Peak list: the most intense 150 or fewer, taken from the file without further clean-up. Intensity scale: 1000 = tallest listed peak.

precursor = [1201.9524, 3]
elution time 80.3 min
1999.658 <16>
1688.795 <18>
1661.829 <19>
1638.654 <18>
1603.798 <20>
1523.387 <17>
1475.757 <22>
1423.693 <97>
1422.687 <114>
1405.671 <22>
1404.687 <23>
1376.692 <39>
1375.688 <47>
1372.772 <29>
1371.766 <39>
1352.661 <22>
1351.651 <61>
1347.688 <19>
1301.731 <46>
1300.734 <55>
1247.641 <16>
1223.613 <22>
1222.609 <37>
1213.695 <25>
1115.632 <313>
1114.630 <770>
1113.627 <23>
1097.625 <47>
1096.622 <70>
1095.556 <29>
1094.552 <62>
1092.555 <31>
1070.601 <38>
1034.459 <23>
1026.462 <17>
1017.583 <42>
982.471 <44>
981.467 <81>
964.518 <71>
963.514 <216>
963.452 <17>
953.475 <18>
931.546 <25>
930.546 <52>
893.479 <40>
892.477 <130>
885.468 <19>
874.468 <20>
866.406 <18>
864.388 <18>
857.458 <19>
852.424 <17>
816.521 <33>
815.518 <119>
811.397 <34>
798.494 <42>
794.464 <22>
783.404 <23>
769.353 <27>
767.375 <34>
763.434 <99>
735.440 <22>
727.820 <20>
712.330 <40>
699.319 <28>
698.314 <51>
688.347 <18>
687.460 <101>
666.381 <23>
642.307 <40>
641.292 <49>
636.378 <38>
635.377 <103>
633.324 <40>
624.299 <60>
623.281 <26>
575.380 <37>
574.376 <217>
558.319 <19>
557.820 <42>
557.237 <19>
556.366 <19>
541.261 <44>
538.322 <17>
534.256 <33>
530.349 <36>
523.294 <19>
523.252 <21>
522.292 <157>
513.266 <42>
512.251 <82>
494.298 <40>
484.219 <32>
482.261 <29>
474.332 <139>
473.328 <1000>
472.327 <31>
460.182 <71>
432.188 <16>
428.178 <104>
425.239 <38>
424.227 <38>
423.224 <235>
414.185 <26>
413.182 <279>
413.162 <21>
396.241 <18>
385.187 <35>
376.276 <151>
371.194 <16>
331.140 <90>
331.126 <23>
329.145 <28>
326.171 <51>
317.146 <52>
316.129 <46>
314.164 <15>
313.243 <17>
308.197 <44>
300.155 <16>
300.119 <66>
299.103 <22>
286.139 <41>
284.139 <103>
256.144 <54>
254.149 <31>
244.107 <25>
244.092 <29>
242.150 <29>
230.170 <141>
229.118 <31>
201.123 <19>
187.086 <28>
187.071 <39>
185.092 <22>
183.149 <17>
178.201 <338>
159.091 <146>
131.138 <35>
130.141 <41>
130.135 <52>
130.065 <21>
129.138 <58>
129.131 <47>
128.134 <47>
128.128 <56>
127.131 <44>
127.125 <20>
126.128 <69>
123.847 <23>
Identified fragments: 473.33: y_2 | 1114.63: y_8 | 1115.63: y_8 isotope | 413.18: WEP internal | 423.22: PPLD internal | 574.38: y_3 | 522.29: PPLDV internal | 376.28: y_1 | 159.09: immonium W | 230.17: cleaved tag | 474.33: y_2 isotope | 815.52: y_5 | 1422.69: b_13 | 428.18: PSDQ internal | 635.38: PPLDVL internal | 284.14: PW internal | 687.46: y_4 | 1423.69: b_13 isotope | 331.14: b_3 | 512.25: PWEV internal | 981.47: b_9 | 460.18: b_4 | 1096.62: y_8-H2O | 126.13: reporter | 300.12: PSD internal | 1094.55: b_10 | 1351.65: b_12 | 129.14: reporter | 128.13: reporter | 1300.73: y_10 | 256.14: PW-CO internal | 130.14: reporter | 930.55: y_6 | 698.31: PWEVEG internal | 326.17: PLD internal | 641.29: PWEVE internal | 128.13: reporter | 129.13: reporter | 1097.63: y_8-H2O isotope | 316.13: WE internal | 1301.73: y_10 isotope | 541.26: PSDQL internal | 982.47: b_9 isotope | 308.20: PPL internal | 127.13: reporter | 1017.58: y_7 | 557.82: y_8^2+ | 798.49: y_5-NH3 | 130.14: reporter | 286.14: VEG internal | 642.31: PSDQLT internal | 187.07: EG internal | 1371.77: y_11 | 425.24: PLDV internal | 636.38: PPLDVL internal isotope | 424.23: PPLD internal isotope | 575.38: y_3 isotope | 1222.61: b_11 | 131.14: reporter | 767.38: b_7 | 816.52: y_5 isotope | 484.22: EAPW internal | 229.12: LD internal | 1095.56: b_10 isotope | 1372.77: y_11 isotope | 244.09: DQ internal | 242.15: LQ internal | 329.15: QEA internal | 699.32: PWEVEG internal isotope | 414.19: WEP internal isotope | 931.55: y_6 isotope | 244.11: GW internal | 1213.70: y_9 | 1404.69: b_13-H2O | 666.38: PLDVLQ internal | 331.13: SDQ internal | 1223.61: b_11 isotope | 185.09: PS internal | 1405.67: b_13-NH3 | 1352.66: b_12 isotope | 127.13: reporter | 557.24: b_5 | 523.29: PPLDV internal isotope | 201.12: LD-CO internal | 558.32: y_8^2+ isotope | 556.37: y_3-H2O | 864.39: b_8-H2O | 953.48: a_9 | 1688.80: b_15-NH3 | 538.32: PLDVL internal | 963.45: b_9-H2O | 432.19: a_4 | 371.19: LQE internal | 300.16: EGL internal
Best candidate: SGWEPPLDVLQEAPWEVEGLASVPSDQLTPK[+229.1629]
Estimated probability: 99%
PTMs: a TMT 6/10/11-plex tag on K31
Formula: C161[13C]4H252N37[15N]O52
Monoisotopic mass: 3602.8347 Da
Error: +0.2 ppm
Matched intensity: 76%
Protein: Epidermal growth factor receptor kinase substrate 8-like protein 2 (Eps8l2, Q99K30)
Residues whose order the peaks leave open: S1-W3, P6-L7, D8-V9, P14-L20

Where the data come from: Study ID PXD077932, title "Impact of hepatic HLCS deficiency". The sample was sourced from Mus musculus. The sample: run type: fraction series; material: liver; genotype: Hlcs floxed; time: 24 h fasted; tmt mix: eGFP-injected control and iCre-injected Hlcs liver knockout; fraction: 15. Digest: trypsin. Acquisition details: instrument Orbitrap Fusion Lumos, fragmentation HCD.